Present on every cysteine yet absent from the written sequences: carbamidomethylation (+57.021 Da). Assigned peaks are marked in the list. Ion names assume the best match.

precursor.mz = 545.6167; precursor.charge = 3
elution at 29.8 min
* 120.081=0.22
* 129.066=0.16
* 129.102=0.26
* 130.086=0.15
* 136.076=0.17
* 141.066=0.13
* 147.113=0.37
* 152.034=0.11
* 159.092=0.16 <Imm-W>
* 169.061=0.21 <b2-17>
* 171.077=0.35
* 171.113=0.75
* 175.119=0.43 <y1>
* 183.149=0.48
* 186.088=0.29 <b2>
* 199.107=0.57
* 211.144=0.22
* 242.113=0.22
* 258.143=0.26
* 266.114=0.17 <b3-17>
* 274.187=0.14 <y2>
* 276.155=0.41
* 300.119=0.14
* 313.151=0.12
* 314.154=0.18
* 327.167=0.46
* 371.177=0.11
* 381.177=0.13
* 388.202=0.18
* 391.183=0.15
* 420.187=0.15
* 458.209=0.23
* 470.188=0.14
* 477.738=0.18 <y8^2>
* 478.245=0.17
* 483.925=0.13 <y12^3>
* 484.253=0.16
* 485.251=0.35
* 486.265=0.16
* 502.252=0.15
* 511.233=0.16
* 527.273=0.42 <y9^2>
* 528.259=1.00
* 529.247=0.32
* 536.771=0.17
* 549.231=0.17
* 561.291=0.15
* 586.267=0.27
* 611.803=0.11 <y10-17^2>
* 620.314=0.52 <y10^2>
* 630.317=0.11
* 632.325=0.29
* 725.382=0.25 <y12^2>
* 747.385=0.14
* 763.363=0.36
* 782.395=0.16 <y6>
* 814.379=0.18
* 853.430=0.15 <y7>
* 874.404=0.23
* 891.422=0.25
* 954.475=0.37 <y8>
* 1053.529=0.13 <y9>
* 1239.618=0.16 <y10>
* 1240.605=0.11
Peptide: GQPIWVTANHQEVR (0.99)
Molecular formula: C72H111N23O21
Calculated mass: 1633.8325 Da
Mass error: -2.6 ppm
Backbone bonds with an ion: 8 of 13
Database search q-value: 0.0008
Species: Rattus norvegicus
Order taken from the database: G1-Q2, P3-I4, N9-E12

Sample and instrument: Material from Rattus norvegicus was analysed. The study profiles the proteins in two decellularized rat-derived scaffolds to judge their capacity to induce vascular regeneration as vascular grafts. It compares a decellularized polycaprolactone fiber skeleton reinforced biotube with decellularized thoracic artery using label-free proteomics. Conditions of this sample: material: decellularized polycaprolactone fiber reinforced biotube. The enzyme used for digestion was trypsin. Instrument = Orbitrap Fusion; fragmentation = HCD.